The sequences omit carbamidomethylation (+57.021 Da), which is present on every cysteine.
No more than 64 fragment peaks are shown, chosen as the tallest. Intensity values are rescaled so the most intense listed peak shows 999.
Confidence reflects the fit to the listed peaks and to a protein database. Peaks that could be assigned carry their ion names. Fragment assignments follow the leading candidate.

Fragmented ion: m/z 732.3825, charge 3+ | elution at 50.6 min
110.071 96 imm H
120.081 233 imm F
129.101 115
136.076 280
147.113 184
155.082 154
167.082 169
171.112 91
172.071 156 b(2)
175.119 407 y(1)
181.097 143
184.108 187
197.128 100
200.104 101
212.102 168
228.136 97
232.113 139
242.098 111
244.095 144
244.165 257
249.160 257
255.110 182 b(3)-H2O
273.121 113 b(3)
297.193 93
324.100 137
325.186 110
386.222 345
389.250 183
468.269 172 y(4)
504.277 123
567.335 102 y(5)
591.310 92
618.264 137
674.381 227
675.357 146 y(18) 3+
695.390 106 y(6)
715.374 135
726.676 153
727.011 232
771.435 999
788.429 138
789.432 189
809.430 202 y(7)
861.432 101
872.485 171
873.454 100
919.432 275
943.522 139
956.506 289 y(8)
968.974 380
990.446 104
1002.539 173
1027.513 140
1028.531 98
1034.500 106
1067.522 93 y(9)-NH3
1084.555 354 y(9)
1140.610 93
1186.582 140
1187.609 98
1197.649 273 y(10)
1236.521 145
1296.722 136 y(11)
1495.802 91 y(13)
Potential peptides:
#1 GNTADQIAQVLQFNQVGVHR, probability 0.99
Chemical formula: C94H151N31O30
Calculated monoisotopic mass: 2194.1243 Da
Precursor error: +0.6 ppm
Intensity explained: 28%
Bonds covered: 12 of 19
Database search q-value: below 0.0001
From protein: Serpin family B member 2 (SERPINB2, F1N529)
Residues: 49-68
Taxon: Bos taurus
Measured neutral mass: 2194.126 Da

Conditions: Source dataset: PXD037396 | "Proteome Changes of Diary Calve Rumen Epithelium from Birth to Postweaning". The sample under study is from Bos taurus. The sample: strain: Holstein; material: rumen epithelium. enzyme=trypsin. The fragmentation method was HCD, and the measurements were made on Q Exactive HF.